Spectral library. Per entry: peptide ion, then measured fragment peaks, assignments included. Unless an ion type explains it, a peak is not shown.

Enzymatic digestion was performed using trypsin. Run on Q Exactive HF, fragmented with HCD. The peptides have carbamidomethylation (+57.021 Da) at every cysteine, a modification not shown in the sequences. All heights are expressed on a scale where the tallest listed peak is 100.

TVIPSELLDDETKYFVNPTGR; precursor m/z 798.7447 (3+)
201.123 (100)[b2+] 173.128 (66)[a2+] 1041.013 (64)[y18++] 694.345 (15)[y18+++] 544.285 (14)[y5+] 430.241 (14)[y4+] 314.206 (14)[b3+] 953.482 (12)[y8+]
427.218 (11)[int. IPSE] 790.420 (10)[y7+] 1097.549 (9)[y19++] 314.135 (9)[int. PSE] 992.495 (8)[y17++] 540.302 (7)[int. PSELL] 643.353 (6)[y6+] 827.906 (5)[y14++]
948.965 (5)[y16++] 185.092 (5)[int. PS] 771.360 (5)[y13++] 884.448 (4)[y15++] 1541.706 (4)[y13+] 1032.500 (4)[y18-NH3++] 296.123 (4)[int. PSE-H2O] 1081.582 (3)[y9+]
1426.695 (3)[y12+] 1311.675 (2)[y11+] 541.298 (2)[y9++] 1182.617 (2)[y10+] 1032.009 (2)[y18-H2O++] 157.097 (2)[int. PS-CO]
ID confidence: 99%